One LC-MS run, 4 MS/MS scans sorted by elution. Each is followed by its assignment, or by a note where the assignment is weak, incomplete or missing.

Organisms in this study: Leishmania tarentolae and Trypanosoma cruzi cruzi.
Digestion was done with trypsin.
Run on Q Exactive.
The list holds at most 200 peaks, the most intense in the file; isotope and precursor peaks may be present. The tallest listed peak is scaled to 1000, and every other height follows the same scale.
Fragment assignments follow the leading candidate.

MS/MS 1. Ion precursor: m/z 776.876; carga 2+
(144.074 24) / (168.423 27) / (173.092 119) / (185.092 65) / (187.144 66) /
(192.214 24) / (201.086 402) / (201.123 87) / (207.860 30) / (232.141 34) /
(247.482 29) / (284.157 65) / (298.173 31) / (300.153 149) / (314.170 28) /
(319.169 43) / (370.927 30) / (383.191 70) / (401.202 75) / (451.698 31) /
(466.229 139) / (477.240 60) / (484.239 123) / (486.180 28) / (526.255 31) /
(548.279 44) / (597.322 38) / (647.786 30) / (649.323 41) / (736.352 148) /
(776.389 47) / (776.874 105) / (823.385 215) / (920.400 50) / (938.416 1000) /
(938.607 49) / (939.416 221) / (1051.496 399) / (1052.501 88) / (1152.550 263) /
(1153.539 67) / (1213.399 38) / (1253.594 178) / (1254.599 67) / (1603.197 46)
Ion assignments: none made
Interpretation: none found

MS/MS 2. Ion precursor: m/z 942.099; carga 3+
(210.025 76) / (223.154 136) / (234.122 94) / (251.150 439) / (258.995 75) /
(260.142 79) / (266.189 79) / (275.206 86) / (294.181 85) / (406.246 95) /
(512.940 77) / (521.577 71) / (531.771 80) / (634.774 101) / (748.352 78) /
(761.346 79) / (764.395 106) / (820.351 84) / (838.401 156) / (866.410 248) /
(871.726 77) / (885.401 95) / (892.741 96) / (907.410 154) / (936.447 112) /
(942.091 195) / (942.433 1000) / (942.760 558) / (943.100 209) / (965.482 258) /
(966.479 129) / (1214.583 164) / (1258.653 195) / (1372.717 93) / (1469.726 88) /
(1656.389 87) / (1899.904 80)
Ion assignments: none made
Interpretation: no peptide assigned

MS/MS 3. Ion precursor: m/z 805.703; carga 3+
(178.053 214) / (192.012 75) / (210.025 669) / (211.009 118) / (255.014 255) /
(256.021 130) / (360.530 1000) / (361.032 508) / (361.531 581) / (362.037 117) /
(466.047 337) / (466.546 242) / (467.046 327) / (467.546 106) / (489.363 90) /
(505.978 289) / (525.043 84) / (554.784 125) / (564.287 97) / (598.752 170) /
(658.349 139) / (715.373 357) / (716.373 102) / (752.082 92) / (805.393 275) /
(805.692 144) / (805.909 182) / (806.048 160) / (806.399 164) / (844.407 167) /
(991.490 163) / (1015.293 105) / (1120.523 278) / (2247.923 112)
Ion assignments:
658.349,y6
715.373,y7 +G
844.407,y8 +E
991.490,y9 +F
1120.523,y10 +E
598.752,b11++
716.373,y7 iso1
Interpretation: MGPTSHVNEENVEFEGPSTPTR
Match confidence: 90%
Theoretical neutral mass: 2414.0809 Da
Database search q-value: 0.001
Stretches of unproven order: M1-N11, P17-R22

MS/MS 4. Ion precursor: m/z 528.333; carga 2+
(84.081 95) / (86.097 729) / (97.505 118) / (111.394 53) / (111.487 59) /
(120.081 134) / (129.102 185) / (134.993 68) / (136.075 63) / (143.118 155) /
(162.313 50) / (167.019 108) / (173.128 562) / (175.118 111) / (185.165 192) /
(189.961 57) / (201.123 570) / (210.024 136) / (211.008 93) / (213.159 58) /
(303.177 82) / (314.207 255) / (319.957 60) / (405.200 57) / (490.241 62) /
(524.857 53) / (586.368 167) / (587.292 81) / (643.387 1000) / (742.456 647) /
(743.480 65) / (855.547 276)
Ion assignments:
175.118,y1 +R
303.177,y3 +GA
586.368,y6 +GLL
643.387,y7 +G
742.456,y8 +V
855.547,y9 +L
201.123,b2 +SL
314.207,b3 +L
173.128,a2
185.165,internal-LV-CO
213.159,internal-LV
86.097,imm. L/I
Interpretation: SLLVGGLLGAR
Match confidence: 50%
Other possibilities: SLIVGGLLGAR, probability 50%
Mass alone cannot separate the I and L versions.